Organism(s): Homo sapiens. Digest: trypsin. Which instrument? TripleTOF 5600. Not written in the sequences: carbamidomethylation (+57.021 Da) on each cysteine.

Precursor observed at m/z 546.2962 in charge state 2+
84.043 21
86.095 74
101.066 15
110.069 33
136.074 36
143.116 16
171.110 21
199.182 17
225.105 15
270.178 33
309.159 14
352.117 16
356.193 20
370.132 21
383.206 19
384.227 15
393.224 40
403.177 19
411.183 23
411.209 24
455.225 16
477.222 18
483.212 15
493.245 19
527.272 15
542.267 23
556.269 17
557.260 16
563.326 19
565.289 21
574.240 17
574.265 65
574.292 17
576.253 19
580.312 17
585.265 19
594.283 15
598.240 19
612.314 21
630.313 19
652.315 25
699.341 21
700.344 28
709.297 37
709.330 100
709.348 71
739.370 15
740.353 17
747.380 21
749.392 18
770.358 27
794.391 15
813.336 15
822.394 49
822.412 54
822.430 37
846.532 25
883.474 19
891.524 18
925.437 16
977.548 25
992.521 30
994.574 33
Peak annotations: 86.095 is Imm-L/I | 270.178 is b3 | 393.224 is y3 | 652.315 is y6 | 709.330 is y7 | 822.412 is y8 | 992.521 is y10
Possible peptides:
1) VGILGSGDFAR, 99%
Mods: none; Chemical formula: C48H78N14O15; Calculated monoisotopic mass: 1090.5771 Da; Explained intensity: 22%; Backbone bonds with an ion: 5 of 10; Protein match: Metalloreductase STEAP3 (STEAP3, Q658P3); Protein's organism: Homo sapiens; Measured neutral mass: 1090.578 Da